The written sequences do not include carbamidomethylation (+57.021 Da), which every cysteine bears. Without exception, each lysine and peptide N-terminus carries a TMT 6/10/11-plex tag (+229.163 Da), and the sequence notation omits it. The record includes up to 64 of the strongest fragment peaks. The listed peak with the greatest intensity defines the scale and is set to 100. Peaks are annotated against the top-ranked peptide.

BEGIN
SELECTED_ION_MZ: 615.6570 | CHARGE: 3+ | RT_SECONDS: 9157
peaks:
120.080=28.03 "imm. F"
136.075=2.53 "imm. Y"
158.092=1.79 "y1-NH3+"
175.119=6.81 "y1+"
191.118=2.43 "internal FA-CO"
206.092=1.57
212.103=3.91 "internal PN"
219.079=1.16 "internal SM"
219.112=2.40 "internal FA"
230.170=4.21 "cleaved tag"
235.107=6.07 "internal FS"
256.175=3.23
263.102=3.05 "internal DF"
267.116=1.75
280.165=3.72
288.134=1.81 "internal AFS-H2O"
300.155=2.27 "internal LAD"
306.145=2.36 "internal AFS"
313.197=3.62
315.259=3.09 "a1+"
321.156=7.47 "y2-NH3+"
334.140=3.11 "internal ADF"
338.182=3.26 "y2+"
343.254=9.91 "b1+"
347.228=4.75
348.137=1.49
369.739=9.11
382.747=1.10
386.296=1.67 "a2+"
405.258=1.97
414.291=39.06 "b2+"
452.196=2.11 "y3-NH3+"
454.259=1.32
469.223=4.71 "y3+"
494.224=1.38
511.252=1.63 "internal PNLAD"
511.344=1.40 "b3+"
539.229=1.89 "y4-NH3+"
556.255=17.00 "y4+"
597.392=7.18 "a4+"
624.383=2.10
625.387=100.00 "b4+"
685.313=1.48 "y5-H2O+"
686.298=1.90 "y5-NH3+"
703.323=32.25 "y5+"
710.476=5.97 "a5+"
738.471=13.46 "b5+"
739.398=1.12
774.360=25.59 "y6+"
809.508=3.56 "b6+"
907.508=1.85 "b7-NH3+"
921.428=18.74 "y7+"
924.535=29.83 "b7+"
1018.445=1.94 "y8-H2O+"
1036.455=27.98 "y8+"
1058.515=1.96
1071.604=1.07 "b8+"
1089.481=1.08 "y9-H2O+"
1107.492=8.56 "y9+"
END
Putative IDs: {"IAPNLADFAFSMYR": "99%"}
Modified residues: only the fixed ones
Formula: C83[13C]4H130N19[15N]O22S
Calculated mass: 1843.9494 Da
Error: -0.1 ppm
Share of listed intensity explained: 92%
Backbone bonds with an ion: 13 of 13
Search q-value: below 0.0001
From protein: Serpin domain-containing protein (SERPINA4, A0ABI7Y024)

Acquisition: The biological source of the sample is Felis catus. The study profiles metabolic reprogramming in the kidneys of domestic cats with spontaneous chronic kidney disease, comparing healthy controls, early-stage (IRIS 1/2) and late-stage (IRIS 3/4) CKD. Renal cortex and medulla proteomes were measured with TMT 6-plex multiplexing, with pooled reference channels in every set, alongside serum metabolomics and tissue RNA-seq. Recorded for this sample: material: kidney medulla. The proteins had been digested by trypsin. The instrument used was Orbitrap Fusion Lumos.